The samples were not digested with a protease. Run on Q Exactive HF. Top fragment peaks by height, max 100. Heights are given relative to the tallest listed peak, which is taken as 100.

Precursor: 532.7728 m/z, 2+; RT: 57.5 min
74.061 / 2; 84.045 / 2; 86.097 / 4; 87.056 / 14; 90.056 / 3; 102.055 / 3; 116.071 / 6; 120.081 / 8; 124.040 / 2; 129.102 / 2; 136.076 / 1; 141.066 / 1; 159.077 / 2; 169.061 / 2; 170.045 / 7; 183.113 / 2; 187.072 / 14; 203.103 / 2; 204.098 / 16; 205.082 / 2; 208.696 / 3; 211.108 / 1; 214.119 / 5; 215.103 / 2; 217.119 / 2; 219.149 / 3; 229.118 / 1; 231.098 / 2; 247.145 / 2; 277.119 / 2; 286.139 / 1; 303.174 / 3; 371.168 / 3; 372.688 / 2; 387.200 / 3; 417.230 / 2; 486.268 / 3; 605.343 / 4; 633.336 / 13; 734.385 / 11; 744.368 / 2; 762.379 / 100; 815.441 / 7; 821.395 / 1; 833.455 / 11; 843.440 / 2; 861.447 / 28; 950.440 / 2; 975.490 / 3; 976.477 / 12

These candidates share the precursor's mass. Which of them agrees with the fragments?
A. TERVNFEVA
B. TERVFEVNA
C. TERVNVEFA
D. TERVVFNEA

Option B, TERVFEVNA. Ion matches (b and y): 5 for A, 9 for B, 5 for C and 5 for D.

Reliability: confident
Matched peaks: b6 (762.379); b7 (861.447); y2 (204.098); y2-NH3 (187.072); imm(N) (87.056); b5 (633.336); a7 (833.455); a6 (734.385); imm(F) (120.081); internal-VN (214.119); a5 (605.343); b3 (387.200); imm(E) (102.055); b4 (486.268); internal-VF-CO (219.149); y1 (90.056); b8 (975.490); imm(E-H2O) (84.045); a1 (74.061); b6-H2O (744.368); b6-H2O++ (372.688); b7-H2O (843.440); a2 (203.103); b2 (231.098); internal-FE (277.119); internal-VF (247.145); internal-EV (229.118); internal-EV-H2O (211.108); y3-NH3 (286.139)